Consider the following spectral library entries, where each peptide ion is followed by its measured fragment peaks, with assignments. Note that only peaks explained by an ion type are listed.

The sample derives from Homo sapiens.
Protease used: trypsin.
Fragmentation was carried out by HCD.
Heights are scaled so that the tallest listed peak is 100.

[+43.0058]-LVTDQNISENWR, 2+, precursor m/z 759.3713
129.102:66.9 "a1"
157.097:67.0 "b1"
175.119:37.3 "y1"
201.123:8.5 "internal VT"
243.108:9.3 "internal QN"
244.093:9.6 "internal DQ"
256.166:35.6 "b2"
345.141:16.0 "internal TDQ"
357.213:8.7 "b3"
358.135:8.6 "internal DQN"
361.198:11.9 "y2"
459.184:11.4 "internal TDQN"
475.241:27.6 "y3"
604.284:17.2 "y4"
691.316:100.0 "y5"
804.401:40.3 "y6"
901.421:9.3 "y7-NH3"
918.444:66.4 "y7"
1029.472:29.1 "y8-NH3"
1046.502:54.2 "y8"
1161.527:42.9 "y9"
1262.577:78.6 "y10"
1343.627:9.6 "b11"
1361.640:17.1 "y11"
Reliability: high, 99%

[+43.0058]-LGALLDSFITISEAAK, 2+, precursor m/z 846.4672
120.081:13.9 "F immonium"
129.102:29.7 "a1"
130.086:10.8 "y1-NH3"
143.082:9.8 "internal AA"
147.113:13.9 "y1"
157.097:24.7 "b1"
201.123:13.3 "y2-NH3"
214.119:80.0 "b2"
233.165:11.0 "internal FI-CO"
242.150:24.3 "internal GAL"
257.161:13.3 "a3"
261.159:15.7 "internal FI"
285.156:100.0 "b3"
398.239:39.4 "b4"
418.231:9.4 "y4"
505.263:24.5 "y5"
618.346:12.6 "y6"
719.394:18.9 "y7"
832.481:9.6 "y8"
1181.611:18.9 "y11"
1294.694:14.5 "y12"
1407.776:9.3 "y13"
Reliability: high, 99%